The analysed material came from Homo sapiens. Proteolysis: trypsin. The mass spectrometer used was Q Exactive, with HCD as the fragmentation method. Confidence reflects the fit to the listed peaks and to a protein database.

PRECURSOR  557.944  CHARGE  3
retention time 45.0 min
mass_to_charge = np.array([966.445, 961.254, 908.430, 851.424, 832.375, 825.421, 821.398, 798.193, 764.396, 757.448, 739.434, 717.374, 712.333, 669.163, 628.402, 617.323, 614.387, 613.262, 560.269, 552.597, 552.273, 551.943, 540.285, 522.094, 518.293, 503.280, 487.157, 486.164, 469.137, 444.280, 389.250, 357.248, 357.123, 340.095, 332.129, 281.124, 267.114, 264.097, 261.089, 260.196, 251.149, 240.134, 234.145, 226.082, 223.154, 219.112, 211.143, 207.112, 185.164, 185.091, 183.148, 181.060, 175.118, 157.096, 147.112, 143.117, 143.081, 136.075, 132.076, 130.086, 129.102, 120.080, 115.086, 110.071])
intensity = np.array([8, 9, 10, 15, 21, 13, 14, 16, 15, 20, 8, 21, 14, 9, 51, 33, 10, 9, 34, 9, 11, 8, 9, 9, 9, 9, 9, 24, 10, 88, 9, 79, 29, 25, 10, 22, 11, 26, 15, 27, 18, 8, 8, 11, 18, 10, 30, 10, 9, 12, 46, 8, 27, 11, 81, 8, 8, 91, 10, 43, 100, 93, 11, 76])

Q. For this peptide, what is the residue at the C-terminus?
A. Lysine, i.e. K.

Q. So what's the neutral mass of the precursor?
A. The m/z less the proton mass (1.00728), all multiplied by 3, is 1670.810 Da.

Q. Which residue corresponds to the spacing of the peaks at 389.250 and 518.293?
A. Taking the difference yields 129.043, in agreement with glutamate (E), residue mass 129.043.

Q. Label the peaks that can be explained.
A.
y1 +K: 147.11
y2 +L: 260.20
y4 +NE: 503.28
y5 +N: 617.32
y6 +F: 764.40
y7 +S: 851.42
y8 +D: 966.45
b3 +KFL: 389.25
b4 +E: 518.29
b7 +STD: 821.40
b8 +S: 908.43
y1-H2O: 129.10
y1-NH3: 130.09
parent-H2O³⁺: 551.94
parent-NH3³⁺: 552.27
imm(F): 120.08

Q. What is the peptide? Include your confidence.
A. KFLESTDSFNNELK, firm, 99%

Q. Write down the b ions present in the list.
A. b3, b4, b7 and b8.

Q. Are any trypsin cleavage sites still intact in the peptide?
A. Missed cleavages: 1; C-terminal to K1.